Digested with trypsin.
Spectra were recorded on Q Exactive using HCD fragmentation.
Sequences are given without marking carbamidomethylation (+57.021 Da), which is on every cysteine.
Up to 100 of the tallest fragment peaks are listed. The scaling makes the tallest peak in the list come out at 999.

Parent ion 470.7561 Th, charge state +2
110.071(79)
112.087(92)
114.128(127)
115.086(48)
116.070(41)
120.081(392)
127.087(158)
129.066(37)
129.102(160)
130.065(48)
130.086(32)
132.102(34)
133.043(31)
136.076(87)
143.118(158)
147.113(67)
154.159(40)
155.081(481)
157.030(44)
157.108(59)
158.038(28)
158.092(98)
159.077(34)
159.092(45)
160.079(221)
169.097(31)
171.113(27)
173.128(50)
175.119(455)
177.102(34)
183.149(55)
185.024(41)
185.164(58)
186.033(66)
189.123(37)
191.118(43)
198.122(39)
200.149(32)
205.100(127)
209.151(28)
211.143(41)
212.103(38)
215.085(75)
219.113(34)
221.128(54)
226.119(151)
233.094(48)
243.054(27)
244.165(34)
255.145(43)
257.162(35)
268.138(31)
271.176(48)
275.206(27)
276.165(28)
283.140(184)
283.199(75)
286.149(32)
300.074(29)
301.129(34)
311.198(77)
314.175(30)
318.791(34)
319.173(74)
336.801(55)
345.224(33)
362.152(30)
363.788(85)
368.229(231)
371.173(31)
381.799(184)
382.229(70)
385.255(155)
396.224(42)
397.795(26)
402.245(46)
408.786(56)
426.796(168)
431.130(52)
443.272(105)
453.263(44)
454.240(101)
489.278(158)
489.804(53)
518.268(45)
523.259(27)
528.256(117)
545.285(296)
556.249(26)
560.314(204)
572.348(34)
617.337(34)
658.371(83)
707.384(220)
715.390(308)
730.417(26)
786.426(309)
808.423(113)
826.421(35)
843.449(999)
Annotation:
m/z 175.119: y1
m/z 385.255: y3
m/z 545.285: y4
m/z 658.371: y5
m/z 715.390: y6
m/z 786.426: y7
m/z 843.449: y8
m/z 155.081: b2
m/z 226.119: b3
m/z 283.140: b4
m/z 396.224: b5
m/z 556.249: b6
m/z 157.108: y1-H2O
m/z 158.092: y1-NH3
m/z 271.176: y2-NH3
m/z 368.229: y3-NH3
m/z 528.256: y4-NH3
m/z 826.421: y8-NH3
m/z 127.087: a2
m/z 198.122: a3
m/z 255.145: a4
m/z 129.066: internal-GA
m/z 143.118: internal-GI-CO
m/z 171.113: internal-GI
m/z 183.149: internal-PL-CO
m/z 211.143: internal-PL
m/z 371.173: internal-ICP
m/z 112.087: immonium R-NH3
m/z 133.043: immonium C(cam)
Suggested sequence: PGAGICPLR
Posterior probability: 0.99
PTMs: only the fixed ones | Error: +1.7 ppm | Share of listed intensity explained: 50% | Bonds covered: 7 of 8 | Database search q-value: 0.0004 | Measured neutral mass: 939.498 Da